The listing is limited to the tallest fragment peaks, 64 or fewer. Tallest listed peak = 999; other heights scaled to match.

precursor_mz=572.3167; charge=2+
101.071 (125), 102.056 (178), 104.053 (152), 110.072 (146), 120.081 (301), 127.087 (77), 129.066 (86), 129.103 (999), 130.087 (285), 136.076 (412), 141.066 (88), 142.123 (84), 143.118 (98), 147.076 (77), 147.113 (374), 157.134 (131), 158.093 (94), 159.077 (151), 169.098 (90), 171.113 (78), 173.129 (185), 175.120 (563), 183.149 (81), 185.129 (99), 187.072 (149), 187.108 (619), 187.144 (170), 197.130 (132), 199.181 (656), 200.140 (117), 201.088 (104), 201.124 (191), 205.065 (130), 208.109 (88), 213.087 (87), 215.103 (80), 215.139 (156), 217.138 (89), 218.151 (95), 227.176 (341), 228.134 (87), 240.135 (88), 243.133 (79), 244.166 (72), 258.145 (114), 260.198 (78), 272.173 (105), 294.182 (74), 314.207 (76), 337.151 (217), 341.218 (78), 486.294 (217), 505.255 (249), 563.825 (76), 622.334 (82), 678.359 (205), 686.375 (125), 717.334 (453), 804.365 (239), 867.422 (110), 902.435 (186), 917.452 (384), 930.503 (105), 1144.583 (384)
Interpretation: LILSPDMQAR
Match probability: 0.90
Mods: none; Elemental formula: C49H86N14O15S; Precursor error: +6.2 ppm; Intensity explained: 28%; Bond coverage: 5 of 9; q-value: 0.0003; Source protein: Helicase SRCAP (SRCAP, Q6ZRS2); Organism: Homo sapiens
Annotated peaks:
199.181  a2
175.120  y1
717.334  y6
917.452  y8
227.176  b2
505.255  y4
804.365  y7
104.053  Imm-M
101.071  Imm-Q
158.093  y1-NH3
314.207  ILS internal

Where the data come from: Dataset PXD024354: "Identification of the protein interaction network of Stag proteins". The sample material stems from Homo sapiens. The sample: strain: HCT116 RAD21-mAID-mClover OsTIR1; material: chromatin-bound protein immunoprecipitate. Proteins were proteolysed with trypsin. MS instrument: Q Exactive. Processing: isotope clusters collapsed and converted to charge 1; other peaks left as measured.